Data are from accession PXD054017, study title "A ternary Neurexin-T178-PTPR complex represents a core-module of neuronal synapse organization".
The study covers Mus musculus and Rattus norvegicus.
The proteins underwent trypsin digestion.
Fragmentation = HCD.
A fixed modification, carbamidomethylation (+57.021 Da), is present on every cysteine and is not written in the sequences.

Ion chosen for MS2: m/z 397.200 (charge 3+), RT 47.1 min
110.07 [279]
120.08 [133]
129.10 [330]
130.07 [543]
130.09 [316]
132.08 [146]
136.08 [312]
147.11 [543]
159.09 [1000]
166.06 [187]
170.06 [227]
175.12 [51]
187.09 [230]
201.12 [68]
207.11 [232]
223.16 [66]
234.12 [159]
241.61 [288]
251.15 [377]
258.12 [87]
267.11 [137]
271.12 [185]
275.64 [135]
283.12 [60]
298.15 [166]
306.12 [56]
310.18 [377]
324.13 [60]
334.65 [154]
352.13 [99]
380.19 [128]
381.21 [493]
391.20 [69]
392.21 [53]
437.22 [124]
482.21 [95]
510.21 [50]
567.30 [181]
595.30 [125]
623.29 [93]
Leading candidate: IHEGWWAYK - 0.99
Formula: C59H76N14O13
Monoisotopic mass: 1188.5716 Da
Bonds covered: 7 of 8
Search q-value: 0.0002
Precursor neutral mass: 1188.578 Da
Order not fixed by the main ion series: I1-H2
Marked peaks: 110.07 H immonium | 129.10 y1-H2O | 130.09 y1-NH3 | 136.08 Y immonium | 147.11 y1 | 159.09 W immonium | 223.16 a2 | 251.15 b2 | 258.12 int. WA | 267.11 int. HE | 275.64 y4-NH3++ | 306.12 int. HEG-H2O | 310.18 y2 | 324.13 int. HEG | 380.19 b3 | 381.21 y3 | 391.20 p-H2O+++ | 437.22 b4 | 510.21 int. HEGW | 567.30 y4 | 595.30 p++ | 623.29 b5